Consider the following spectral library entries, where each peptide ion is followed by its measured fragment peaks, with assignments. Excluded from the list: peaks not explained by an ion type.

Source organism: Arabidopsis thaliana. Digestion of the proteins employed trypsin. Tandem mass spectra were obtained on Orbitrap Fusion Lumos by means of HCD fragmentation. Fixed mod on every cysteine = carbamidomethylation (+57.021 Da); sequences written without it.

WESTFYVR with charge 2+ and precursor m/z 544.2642
901.442 485 y7
883.432 165 y7-H2O
772.399 999 y6
754.388 26 y6-H2O
685.368 206 y5
584.320 141 y4
535.753 97 parent-NH3++
437.251 103 y3
420.224 26 y3-NH3
403.162 20 b3
316.130 142 b2
288.135 147 a2
274.188 48 y2
257.161 30 y2-NH3
175.119 121 y1
159.092 442 imm. W
136.076 161 imm. Y
120.081 63 imm. F
Reliability: high